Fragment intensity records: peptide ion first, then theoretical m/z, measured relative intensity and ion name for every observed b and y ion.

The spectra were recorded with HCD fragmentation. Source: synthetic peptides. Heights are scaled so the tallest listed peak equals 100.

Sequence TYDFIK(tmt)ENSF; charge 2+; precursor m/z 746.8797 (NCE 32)
166.086	9	y1
253.118	13	y2
265.118	29	b2
380.145	78	b3
527.214	11	b4
853.462	100	y5
966.546	58	y6
997.556	29	b6
1113.614	37	y7
1126.598	16	b7
1228.641	78	y8
1240.641	6	b8

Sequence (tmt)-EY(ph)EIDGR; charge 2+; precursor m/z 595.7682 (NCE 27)
175.119	5	y1
232.140	100	y2
347.167	3	y3
359.213	2	b1
460.251	3	y4
602.242	1	b2
731.285	5	b3
844.369	3	b4
959.396	39	b5
1016.418	2	b6

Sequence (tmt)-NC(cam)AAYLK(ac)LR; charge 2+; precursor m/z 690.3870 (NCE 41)
175.119	100	y1
288.203	14	y2
344.213	37	b1
458.309	12	y3
504.244	40	b2
571.393	11	y4
575.281	49	b3
646.318	94	b4
734.456	9	y5
805.493	10	y6
809.381	64	b5
876.530	11	y7
922.465	20	b6
1036.561	8	y8
1092.571	5	b7

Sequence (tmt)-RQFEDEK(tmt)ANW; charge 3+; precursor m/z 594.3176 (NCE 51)
193.639	26	b1^2+
205.097	31	y1
257.669	19	b2^2+
386.271	100	b1
395.724	33	b4^2+
453.238	64	b5^2+
514.330	19	b2
517.759	16	b6^2+
661.398	14	b3
790.441	24	b4
905.468	97	b5
1034.510	48	b6

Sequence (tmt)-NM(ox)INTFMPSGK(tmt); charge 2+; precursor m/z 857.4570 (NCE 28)
344.213	15	b1
376.276	8	y1
433.297	8	y2
491.249	15	b2
604.333	15	b3
617.382	100	y4
748.422	23	y5
895.491	15	y6
966.492	15	b6
996.539	8	y7
1097.532	23	b7
1110.582	15	y8

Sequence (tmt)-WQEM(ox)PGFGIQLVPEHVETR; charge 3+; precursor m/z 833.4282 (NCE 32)
175.119	3	y1
276.167	10	y2
321.172	5	y5^2+
405.209	4	y3
416.250	2	b1
434.220	25	y7^2+
483.754	5	y8^2+
504.278	4	y4
544.308	5	b2
604.325	1	y10^2+
641.337	10	y5
673.351	10	b3
770.379	3	y6
820.386	47	b4
839.949	3	y15^2+
867.432	100	y7
966.500	19	y8
974.460	9	b6
1079.584	14	y9
1121.529	9	b7
1178.550	12	b8
1207.643	12	y10
1291.634	7	b9
1320.727	1	y11
1377.749	4	y12
1419.693	2	b10
1532.777	1	b11

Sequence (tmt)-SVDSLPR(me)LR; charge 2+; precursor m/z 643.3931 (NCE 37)
175.119	25	y1
288.203	8	y2
317.202	28	b1
378.248	13	y6^2+
416.271	12	b2
499.795	14	b7^2+
531.298	100	b3
555.373	10	y4
556.337	12	b8^2+
618.330	31	b4
668.457	5	y5
731.414	39	b5
755.489	42	y6
1111.667	15	b8

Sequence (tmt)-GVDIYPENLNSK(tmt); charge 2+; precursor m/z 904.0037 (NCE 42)
287.192	17	b1
376.276	9	y1
386.260	10	b2
463.308	10	y2
501.287	100	b3
577.351	7	y3
614.371	17	b4
690.435	3	y4
777.434	9	b5
804.478	3	y5
1003.530	1	b7
1030.573	6	y7
1117.573	1	b8

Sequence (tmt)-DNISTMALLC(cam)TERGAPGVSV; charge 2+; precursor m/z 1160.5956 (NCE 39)
205.118	9	y2
345.197	83	b1
458.261	34	y5
459.240	100	b2
529.298	5	y6
572.324	48	b3
659.356	28	b4
742.421	40	y8
760.404	34	b5
867.939	8	b13^2+
871.463	8	y9
891.444	35	b6
896.450	7	b14^2+
931.969	9	b15^2+
962.481	52	b7
972.511	9	y10
1009.006	6	b17^2+
1075.566	36	b8
1102.056	5	b19^2+
1132.542	12	y11
1188.650	14	b9
1245.626	12	y12
1358.710	11	y13
1429.747	14	y14
1560.787	6	y15
1748.867	11	y17
1975.994	6	y19

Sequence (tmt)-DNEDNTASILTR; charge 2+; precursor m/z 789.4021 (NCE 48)
175.119	100	y1
276.167	18	y2
345.197	63	b1
389.251	14	y3
459.240	31	b2
502.335	8	y4
560.286	17	y10^2+
588.283	28	b3
589.367	5	y5
660.404	8	y6
703.310	59	b4
761.452	4	y7
817.353	31	b5
875.495	15	y8
918.400	13	b6
989.437	8	b7
990.521	3	y9
1076.469	7	b8
1119.564	1	y10
1189.553	1	b9
1233.607	4	y11

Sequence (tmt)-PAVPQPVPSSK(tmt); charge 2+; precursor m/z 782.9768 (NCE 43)
327.223	4	b1
376.276	9	y1
398.260	100	b2
463.308	11	y2
497.328	36	b3
550.340	5	y3
647.393	60	y4
722.440	7	b5
746.461	3	y5
843.514	12	y6
1068.625	3	y8